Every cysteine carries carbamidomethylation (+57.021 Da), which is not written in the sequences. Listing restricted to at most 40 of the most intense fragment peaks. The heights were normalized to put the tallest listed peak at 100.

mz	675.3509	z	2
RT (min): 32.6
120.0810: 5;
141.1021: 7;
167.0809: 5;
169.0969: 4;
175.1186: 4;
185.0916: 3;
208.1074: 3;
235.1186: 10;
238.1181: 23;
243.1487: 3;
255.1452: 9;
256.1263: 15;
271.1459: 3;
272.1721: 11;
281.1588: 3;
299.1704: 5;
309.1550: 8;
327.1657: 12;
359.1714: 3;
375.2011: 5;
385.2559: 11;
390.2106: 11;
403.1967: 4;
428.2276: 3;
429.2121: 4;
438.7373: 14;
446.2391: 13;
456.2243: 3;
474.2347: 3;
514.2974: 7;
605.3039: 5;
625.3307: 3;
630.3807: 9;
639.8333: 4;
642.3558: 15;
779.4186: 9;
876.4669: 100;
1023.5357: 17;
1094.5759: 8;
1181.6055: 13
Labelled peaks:
175.1186 y1
272.1721 y2
385.2559 y3
514.2974 y4
642.3558 y5
779.4186 y6
390.2106 y6++
876.4669 y7
438.7373 y7++
1023.5357 y8
1094.5759 y9
1181.6055 y10
639.8333 y11++
169.0969 b2
256.1263 b3
327.1657 b4
474.2347 b5
255.1452 y2-NH3
625.3307 y5-NH3
238.1181 b3-H2O
309.1550 b4-H2O
456.2243 b5-H2O
141.1021 a2
299.1704 a4
446.2391 a5
167.0809 int. PS-H2O
185.0916 int. PS
235.1186 int. PH
403.1967 int. PSAF
605.3039 int. PHQEL
120.0810 Imm-F
Proposed peptide: APSAFPHQELPR
How sure: confident
Other possibilities: none
Modified residues: none | Elemental formula: C61H92N18O17 | Theoretical neutral mass: 1348.6888 Da | Precursor mass error: -1.1 ppm | Matched intensity: 91% | Protein: Lck-interacting transmembrane adapter 1 (LIME1, Q9H400) | Position in protein: 116-127 | Organism: Homo sapiens | Residues whose order the peaks leave open: none

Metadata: This sample is of Homo sapiens origin. The technique used to fragment the peptides was HCD.